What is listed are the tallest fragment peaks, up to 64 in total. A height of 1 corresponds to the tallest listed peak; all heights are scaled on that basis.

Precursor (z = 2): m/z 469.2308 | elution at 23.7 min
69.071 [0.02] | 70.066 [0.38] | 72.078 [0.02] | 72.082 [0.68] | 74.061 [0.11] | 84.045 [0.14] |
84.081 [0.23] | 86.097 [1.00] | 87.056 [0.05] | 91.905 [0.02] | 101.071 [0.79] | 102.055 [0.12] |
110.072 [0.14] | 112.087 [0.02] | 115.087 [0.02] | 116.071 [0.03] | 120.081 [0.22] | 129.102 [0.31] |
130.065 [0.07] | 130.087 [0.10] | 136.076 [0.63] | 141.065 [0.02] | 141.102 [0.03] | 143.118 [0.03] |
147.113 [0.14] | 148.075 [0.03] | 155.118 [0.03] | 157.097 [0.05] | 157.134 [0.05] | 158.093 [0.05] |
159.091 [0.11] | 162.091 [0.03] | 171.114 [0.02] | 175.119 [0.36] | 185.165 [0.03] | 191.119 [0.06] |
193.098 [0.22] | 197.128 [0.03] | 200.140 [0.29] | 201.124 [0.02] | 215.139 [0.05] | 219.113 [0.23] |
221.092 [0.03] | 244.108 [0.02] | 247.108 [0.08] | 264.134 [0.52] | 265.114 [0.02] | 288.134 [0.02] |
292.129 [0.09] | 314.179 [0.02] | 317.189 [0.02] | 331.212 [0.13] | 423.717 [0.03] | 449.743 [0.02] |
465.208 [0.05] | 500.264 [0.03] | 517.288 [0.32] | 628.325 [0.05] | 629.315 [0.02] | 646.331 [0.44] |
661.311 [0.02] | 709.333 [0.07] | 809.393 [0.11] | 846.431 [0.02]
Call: GAYEWGVR, very high
Formula: C43H60N12O12 | Theoretical neutral mass: 936.4454 Da | Precursor error: +1.8 ppm | Explained intensity: 55% | Cleavages seen: 5 of 7 | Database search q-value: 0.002 | Protein: Large ribosomal subunit protein mL37 (MRPL37, Q9BZE1) | Protein positions: 29-36 | Taxon: Homo sapiens | Stretches of unproven order: G1-A2, G6-V7
Peak identities: imm. V at 72.082, imm. E-H2O at 84.045, a2+ at 101.071, imm. E at 102.055, imm. R-NH3 at 112.087, internal GV-CO at 129.102, imm. Y at 136.076, internal GV at 157.097, y1-NH3+ at 158.093, imm. W at 159.091, y1+ at 175.119, internal WG at 244.108, a3+ at 264.134, b3+ at 292.129, y3-NH3+ at 314.179, y3+ at 331.212, y4-NH3+ at 500.264, y4+ at 517.288, y5-H2O+ at 628.325, y5+ at 646.331, y6+ at 809.393

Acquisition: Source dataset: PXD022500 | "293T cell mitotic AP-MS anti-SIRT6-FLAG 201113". The sample was sourced from Homo sapiens. Conditions of this sample: strain: HEK293T; material: cells; treatment: paclitaxel (mitotic arrest); time: mitosis; medium: DMEM with 10% fetal bovine serum; extract: anti-FLAG immunoprecipitation, in-gel digest. Enzyme: trypsin. Mass spectrometer: Q Exactive HF. Fragmentation method: HCD.